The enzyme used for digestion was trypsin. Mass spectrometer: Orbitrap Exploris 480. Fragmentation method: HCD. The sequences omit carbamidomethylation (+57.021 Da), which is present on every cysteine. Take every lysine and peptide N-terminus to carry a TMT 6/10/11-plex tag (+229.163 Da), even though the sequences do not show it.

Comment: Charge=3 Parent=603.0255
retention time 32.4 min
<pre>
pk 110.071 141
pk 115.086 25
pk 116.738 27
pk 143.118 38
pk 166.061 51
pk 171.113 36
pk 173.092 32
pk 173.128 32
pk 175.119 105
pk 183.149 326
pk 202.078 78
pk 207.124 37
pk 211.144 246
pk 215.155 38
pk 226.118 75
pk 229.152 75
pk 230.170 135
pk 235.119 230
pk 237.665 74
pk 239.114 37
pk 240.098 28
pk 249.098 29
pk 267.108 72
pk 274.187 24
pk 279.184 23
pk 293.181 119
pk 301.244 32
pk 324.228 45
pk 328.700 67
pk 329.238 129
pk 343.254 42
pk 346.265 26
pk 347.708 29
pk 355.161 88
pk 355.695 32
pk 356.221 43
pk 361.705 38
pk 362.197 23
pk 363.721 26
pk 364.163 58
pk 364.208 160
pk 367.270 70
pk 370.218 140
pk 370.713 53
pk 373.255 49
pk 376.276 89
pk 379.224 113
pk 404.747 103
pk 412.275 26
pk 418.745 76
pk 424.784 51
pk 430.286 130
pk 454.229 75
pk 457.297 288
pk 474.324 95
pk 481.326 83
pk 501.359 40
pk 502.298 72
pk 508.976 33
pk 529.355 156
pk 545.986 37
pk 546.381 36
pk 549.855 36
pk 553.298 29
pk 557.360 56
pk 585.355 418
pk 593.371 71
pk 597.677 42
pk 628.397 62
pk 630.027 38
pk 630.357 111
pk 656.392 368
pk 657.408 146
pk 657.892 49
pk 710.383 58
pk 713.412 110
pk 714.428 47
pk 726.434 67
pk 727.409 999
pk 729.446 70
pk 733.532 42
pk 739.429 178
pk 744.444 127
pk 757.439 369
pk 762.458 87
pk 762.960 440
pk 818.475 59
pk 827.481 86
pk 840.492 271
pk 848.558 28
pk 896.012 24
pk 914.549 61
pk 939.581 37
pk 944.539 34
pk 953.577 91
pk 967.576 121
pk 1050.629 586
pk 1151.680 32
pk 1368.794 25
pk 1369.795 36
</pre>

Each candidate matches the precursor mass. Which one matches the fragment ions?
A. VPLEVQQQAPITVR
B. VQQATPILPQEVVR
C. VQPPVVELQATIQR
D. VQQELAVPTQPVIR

B

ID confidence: 99%
Peaks accounted for: y1 175.12, y2 274.19, y3 373.26, y4 502.30, y5 630.36, y6 727.41, y6(2+) 364.21, y7 840.49, y8 953.58, y9 1050.63, y10 1151.68, b1 329.24, b2 457.30, b3 585.36, b4 656.39, b5 757.44, b7 967.58, y6-NH3 710.38, y6-NH3(2+) 355.70, b5-H2O 739.43, a1 301.24, a3 557.36, a4 628.40, a5 729.45, a7 939.58, internal AT 173.09, internal PI-CO 183.15, internal PI 211.14, internal PQ 226.12, internal PIL 324.23, internal PQE 355.16, internal PQEV 454.23, internal PQEVV 553.30, tag ion 230.17